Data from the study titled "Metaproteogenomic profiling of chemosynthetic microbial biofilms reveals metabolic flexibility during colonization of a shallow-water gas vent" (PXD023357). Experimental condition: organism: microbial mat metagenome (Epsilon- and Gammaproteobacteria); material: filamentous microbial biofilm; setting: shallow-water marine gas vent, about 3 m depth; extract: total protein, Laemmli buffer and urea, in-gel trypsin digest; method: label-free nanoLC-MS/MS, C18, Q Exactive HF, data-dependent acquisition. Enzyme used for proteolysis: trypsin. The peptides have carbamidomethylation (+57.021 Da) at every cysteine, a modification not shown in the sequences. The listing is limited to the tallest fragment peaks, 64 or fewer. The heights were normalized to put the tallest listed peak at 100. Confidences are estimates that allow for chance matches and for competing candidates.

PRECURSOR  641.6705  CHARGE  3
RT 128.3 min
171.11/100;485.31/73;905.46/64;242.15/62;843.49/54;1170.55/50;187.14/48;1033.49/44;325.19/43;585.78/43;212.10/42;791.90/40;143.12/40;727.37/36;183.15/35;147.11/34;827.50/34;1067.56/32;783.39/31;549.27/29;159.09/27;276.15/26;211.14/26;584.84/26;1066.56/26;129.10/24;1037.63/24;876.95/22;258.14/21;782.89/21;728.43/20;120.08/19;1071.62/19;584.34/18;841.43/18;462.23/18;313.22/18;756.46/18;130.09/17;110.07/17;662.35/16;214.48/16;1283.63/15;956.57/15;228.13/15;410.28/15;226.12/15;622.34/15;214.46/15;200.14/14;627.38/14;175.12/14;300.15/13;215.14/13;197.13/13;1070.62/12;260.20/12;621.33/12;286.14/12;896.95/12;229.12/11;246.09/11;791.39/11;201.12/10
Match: IGAVEGLLHNQELSWEK
Estimated confidence: near certain
Neutral mass: 1921.990 Da; Order not fixed by the main ion series: G6-L7, N10-Q11
Peak identities: 147.11 (y1), 276.15 (y2), 462.23 (y3), 549.27 (y4), 662.35 (y5), 791.39 (y6), 1033.49 (y8), 1170.55 (y9), 585.78 (y9 2+), 1283.63 (y10), 727.37 (y12 2+), 791.90 (y13 2+), 841.43 (y14 2+), 876.95 (y15 2+), 905.46 (y16 2+), 171.11 (b2), 242.15 (b3), 129.10 (y1-H2O), 130.09 (y1-NH3), 258.14 (y2-H2O), 782.89 (y13-H2O 2+), 896.95 (y16-NH3 2+), 143.12 (a2), 201.12 (internal-LS), 228.13 (internal-GAV), 229.12 (internal-VE), 286.14 (internal-VEG), 300.15 (internal-AVE), 110.07 (imm(H)), 159.09 (imm(W)), 783.39 (y13-H2O 2+ isotope)